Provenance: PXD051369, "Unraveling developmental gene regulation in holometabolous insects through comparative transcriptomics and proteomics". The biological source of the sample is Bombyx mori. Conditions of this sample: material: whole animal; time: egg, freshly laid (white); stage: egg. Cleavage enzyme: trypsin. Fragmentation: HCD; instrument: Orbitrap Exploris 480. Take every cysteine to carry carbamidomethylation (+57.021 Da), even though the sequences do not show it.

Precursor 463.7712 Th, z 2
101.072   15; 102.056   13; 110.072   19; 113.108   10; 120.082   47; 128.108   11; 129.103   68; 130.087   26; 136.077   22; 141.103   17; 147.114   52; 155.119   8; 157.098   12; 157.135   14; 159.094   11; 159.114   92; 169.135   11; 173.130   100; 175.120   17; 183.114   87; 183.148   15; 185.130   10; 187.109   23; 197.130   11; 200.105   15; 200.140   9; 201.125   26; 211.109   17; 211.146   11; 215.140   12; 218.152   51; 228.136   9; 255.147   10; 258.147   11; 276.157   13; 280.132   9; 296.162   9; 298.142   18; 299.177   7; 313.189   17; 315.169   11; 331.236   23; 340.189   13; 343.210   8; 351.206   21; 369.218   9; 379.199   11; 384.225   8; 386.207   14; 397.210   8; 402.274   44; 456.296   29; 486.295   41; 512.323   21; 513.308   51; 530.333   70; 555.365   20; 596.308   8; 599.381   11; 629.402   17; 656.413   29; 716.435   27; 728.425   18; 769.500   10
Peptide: [Glu->pyro-Glu]-EVSVQALAK (confidence 75%)
Observed mass: 925.528 Da
Peaks accounted for:
147.114: y1
218.152: y2
331.236: y3
402.274: y4
530.333: y5
629.402: y6
716.435: y7
211.109: b2
298.142: b3
397.210: b4
596.308: b6
129.103: y1-H2O
130.087: y1-NH3
200.140: y2-H2O
201.125: y2-NH3
513.308: y5-NH3
280.132: b3-H2O
379.199: b4-H2O
183.114: a2
369.218: a4
313.189: QAL internal
315.169: SVQ internal
384.225: QALA internal
386.207: SVQA internal
101.072: Q immonium
102.056: E immonium